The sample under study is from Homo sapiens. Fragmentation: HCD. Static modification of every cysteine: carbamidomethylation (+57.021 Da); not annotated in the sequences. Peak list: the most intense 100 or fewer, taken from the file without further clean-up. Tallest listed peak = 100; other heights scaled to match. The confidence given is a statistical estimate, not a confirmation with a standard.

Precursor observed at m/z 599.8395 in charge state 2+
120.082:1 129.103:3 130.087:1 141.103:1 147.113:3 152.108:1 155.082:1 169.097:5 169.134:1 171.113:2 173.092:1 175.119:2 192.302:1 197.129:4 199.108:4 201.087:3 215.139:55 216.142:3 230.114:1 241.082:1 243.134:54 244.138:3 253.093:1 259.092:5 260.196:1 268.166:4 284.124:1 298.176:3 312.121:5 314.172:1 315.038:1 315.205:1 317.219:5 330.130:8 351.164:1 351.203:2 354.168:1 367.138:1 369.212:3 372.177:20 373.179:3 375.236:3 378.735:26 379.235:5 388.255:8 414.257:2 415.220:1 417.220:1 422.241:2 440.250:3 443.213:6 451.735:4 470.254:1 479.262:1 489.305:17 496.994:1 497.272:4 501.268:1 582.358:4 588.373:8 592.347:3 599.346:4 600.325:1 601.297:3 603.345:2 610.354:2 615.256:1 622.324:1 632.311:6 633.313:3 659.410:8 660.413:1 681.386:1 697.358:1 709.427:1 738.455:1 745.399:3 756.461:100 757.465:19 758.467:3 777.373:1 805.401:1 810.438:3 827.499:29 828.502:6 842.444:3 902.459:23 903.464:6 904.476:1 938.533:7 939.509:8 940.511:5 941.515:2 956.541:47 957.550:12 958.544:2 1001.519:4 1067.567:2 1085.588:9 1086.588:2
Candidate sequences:
1. LEEAPAVTAGLK (0.99)
Elemental formula: C53H91N13O18 | Calculated monoisotopic mass: 1197.6605 Da | Intensity explained: 81% | Cleavages seen: 11 of 11 | Protein: Tumor necrosis factor ligand superfamily member 13B (TNFSF13B, Q9Y275) | Taxon: Homo sapiens | Neutral mass: 1197.664 Da | Order taken from the database: none
What each peak is: 756.461 -> y8, 215.139 -> a2, 243.134 -> b2, 956.541 -> y10, 827.499 -> y9, 378.735 -> y8^2+, 372.177 -> b3, 757.465 -> y8 isotope, 489.305 -> y5, 957.550 -> y10 isotope, 1085.588 -> y11, 388.255 -> y4, 588.373 -> y6, 659.410 -> y7, 330.130 -> internal EEA, 939.509 -> y10-NH3, 938.533 -> y10-H2O, 443.213 -> b4, 828.502 -> y9 isotope, 379.235 -> y8^2+ isotope, 169.097 -> internal AP, 259.092 -> internal EE, 312.121 -> internal EEA-H2O, 940.511 -> y10-NH3 isotope, 317.219 -> y3, 268.166 -> internal PAV, 497.272 -> internal PAVTAG, 244.138 -> b2 isotope, 758.467 -> y8 2nd isotope, 201.087 -> internal EA, 147.113 -> y1, 129.103 -> y1-H2O, 216.142 -> a2 isotope, 440.250 -> internal PAVTA, 369.212 -> internal PAVT, 373.179 -> b3 isotope, 1086.588 -> y11 isotope, 171.113 -> internal AV, 941.515 -> y10-NH3 2nd isotope, 414.257 -> y9^2+, 1067.567 -> y11-H2O, 660.413 -> y7 isotope, 241.082 -> internal EE-H2O, 230.114 -> internal TAG, 415.220 -> a4, 738.455 -> y8-H2O, 141.103 -> internal AP-CO, 354.168 -> b3-H2O, 173.092 -> internal TA, 260.196 -> y2, 155.082 -> internal TA-H2O, 130.087 -> y1-NH3
Looks chimeric with: AGLTFNHDPPLSQNQR [z=3] - 175.119 -> y1, 417.220 -> y3, 632.311 -> y5, 745.399 -> y6, 842.444 -> y7